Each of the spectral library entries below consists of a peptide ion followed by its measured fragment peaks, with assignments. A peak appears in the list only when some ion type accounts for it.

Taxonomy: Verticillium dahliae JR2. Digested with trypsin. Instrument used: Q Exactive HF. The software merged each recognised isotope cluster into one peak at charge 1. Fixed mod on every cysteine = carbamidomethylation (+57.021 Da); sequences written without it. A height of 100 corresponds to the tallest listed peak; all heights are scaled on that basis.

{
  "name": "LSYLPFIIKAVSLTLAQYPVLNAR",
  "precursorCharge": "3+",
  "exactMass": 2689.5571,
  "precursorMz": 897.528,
  "ms2": {"187.145": [1.7, "internal LT-CO"],"197.128": [3.4, "internal PV"],"200.103": [2.0, "internal AQ"],"201.123": [3.5, "b2"],"215.139": [3.4, "internal LT"],"217.133": [1.8, "internal PF-CO"],"245.128": [8.3, "internal PF"],"251.103": [3.7, "internal SY"],"310.211": [2.0, "internal PVL"],"335.207": [1.9, "y6²⁺"],"346.176": [42.9, "b3-H2O"],"358.212": [17.2, "internal LPF"],"360.200": [3.3, "y3"],"364.187": [24.2, "b3"],"449.274": [11.8, "a4"],"471.295": [4.1, "internal LPFI"],"473.282": [3.8, "y4"],"477.275": [5.2, "b4"],"572.351": [2.8, "y5"],"652.382": [3.0, "y6-NH3"],"669.405": [100.0, "y6"],"832.467": [49.8, "y7"],"943.503": [2.5, "y8-NH3"],"960.526": [37.9, "y8"],"1014.534": [2.2, "y9-NH3"],"1031.562": [39.1, "y9"],"1144.639": [5.1, "y10"],"1245.710": [7.8, "y11"],"1445.820": [4.0, "y13"]}
}
Posterior probability: 99%

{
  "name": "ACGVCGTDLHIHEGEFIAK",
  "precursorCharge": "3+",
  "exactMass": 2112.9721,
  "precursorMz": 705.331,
  "ms2": {"147.113": [11.0, "y1"],"200.140": [7.0, "y2-H2O"],"204.081": [19.4, "a2"],"218.060": [13.5, "internal CG"],"218.150": [26.0, "y2"],"232.075": [48.7, "b2"],"251.150": [3.1, "internal LH"],"289.097": [61.3, "b3"],"317.127": [16.1, "internal CGV"],"331.234": [12.4, "y3"],"360.171": [22.4, "a4"],"388.164": [8.4, "b4"],"434.133": [9.7, "internal CGTD"],"478.301": [8.8, "y4"],"590.808": [6.7, "y10²⁺"],"664.363": [13.5, "y6"],"755.380": [2.8, "y13²⁺"],"775.399": [2.3, "y7-H2O"],"793.404": [12.7, "y7"],"930.468": [46.9, "y8"],"1043.560": [17.0, "y9"],"1180.605": [11.5, "y10"],"1293.690": [16.7, "y11"],"1566.800": [33.6, "y14"],"1709.804": [21.8, "y15-NH3"],"1726.820": [100.0, "y15"],"1825.887": [11.0, "y16"],"1882.912": [58.8, "y17"]}
}
Posterior probability: 99%

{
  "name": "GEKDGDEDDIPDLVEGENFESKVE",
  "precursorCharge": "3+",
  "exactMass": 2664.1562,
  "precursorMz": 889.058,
  "ms2": {"185.092": [6.1, "internal PD-CO"],"213.087": [56.9, "internal PD"],"216.134": [23.9, "internal SK"],"229.118": [6.6, "y2-H2O"],"247.129": [15.6, "y2"],"262.119": [5.4, "internal NF"],"277.116": [5.2, "internal FE"],"326.170": [62.5, "internal DIP"],"375.224": [16.3, "y3"],"391.160": [5.3, "internal ENF"],"425.239": [20.2, "internal PDLV"],"430.191": [5.7, "b4"],"444.246": [5.4, "y4-H2O"],"462.257": [28.4, "y4"],"554.283": [16.2, "internal PDLVE"],"577.227": [9.5, "b11-H2O²⁺"],"591.302": [18.7, "y5"],"602.240": [9.9, "b6"],"700.302": [7.5, "b13²⁺"],"731.281": [9.2, "b7"],"738.370": [11.8, "y6"],"846.303": [8.6, "b8"],"852.413": [18.8, "y7"],"943.321": [6.6, "b9-H2O"],"961.338": [62.3, "b9"],"981.442": [7.8, "y8"],"1020.460": [34.5, "y9-H2O"],"1038.473": [51.9, "y9"],"1046.426": [22.8, "a10"],"1056.415": [25.6, "b10-H2O"],"1074.421": [100.0, "b10"],"1149.504": [18.5, "y10-H2O"],"1167.516": [55.1, "y10"],"1266.586": [20.9, "y11"],"1286.501": [67.3, "b12"],"1371.589": [6.4, "a13"],"1399.585": [23.2, "b13"],"1498.669": [7.4, "b14"],"1591.750": [34.2, "y14"]}
}
Posterior probability: 99%

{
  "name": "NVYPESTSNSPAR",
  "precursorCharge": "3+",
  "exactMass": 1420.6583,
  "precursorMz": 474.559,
  "ms2": {"102.055": [7.9, "immonium E"],"136.076": [46.9, "immonium Y"],"158.092": [6.3, "y1-NH3"],"172.107": [8.0, "y3²⁺"],"175.119": [40.6, "y1"],"186.124": [100.0, "a2"],"214.119": [43.1, "b2"],"246.156": [9.2, "y2"],"296.124": [10.8, "internal PES-H2O"],"314.134": [14.0, "internal PES"],"326.184": [10.7, "y3-NH3"],"343.208": [45.4, "y3"],"377.182": [25.3, "b3"],"390.164": [10.3, "internal YPE"],"430.240": [39.5, "y4"],"527.254": [8.9, "y5-NH3"],"544.285": [42.1, "y5"],"614.287": [9.8, "y6-NH3"],"631.315": [37.8, "y6"],"732.358": [9.4, "y7"],"801.378": [4.9, "y8-H2O"],"802.367": [6.2, "y8-NH3"],"819.398": [18.8, "y8"],"948.435": [8.5, "y9"],"1027.478": [8.6, "y10-H2O"],"1045.487": [8.6, "y10"]}
}
Posterior probability: 99%

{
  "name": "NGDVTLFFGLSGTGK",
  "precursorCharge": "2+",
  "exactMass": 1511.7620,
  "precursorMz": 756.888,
  "ms2": {"120.081": [6.4, "immonium F"],"129.102": [9.0, "y1-H2O"],"144.077": [7.4, "a2"],"147.113": [3.6, "y1"],"155.045": [12.0, "b2-NH3"],"172.072": [76.5, "b2"],"186.123": [1.9, "y2-H2O"],"187.108": [4.6, "y2-NH3"],"187.144": [4.6, "internal TL-CO"],"197.128": [2.3, "internal TL-H2O"],"201.123": [5.9, "internal VT"],"204.134": [11.0, "y2"],"215.139": [4.4, "internal TL"],"269.088": [10.9, "b3-H2O"],"270.071": [15.0, "b3-NH3"],"272.123": [2.1, "internal GDV"],"287.099": [100.0, "b3"],"305.182": [9.4, "y3"],"344.193": [4.9, "y4-H2O"],"352.166": [3.7, "internal FFG"],"358.172": [8.8, "a4"],"362.204": [22.9, "y4"],"369.136": [3.9, "b4-NH3"],"386.167": [11.2, "b4"],"431.225": [6.3, "y5-H2O"],"449.234": [44.5, "y5"],"469.205": [10.7, "b5-H2O"],"470.191": [10.0, "b5-NH3"],"487.214": [7.9, "b5"],"562.322": [10.3, "y6"],"619.341": [48.3, "y7"],"748.392": [5.7, "y8-H2O"],"766.410": [55.8, "y8"],"895.463": [6.0, "y9-H2O"],"913.478": [79.2, "y9"],"1026.564": [36.8, "y10"],"1109.599": [2.2, "y11-H2O"],"1127.608": [59.3, "y11"],"1226.674": [13.3, "y12"],"1341.702": [3.2, "y13"]}
}
Posterior probability: 99%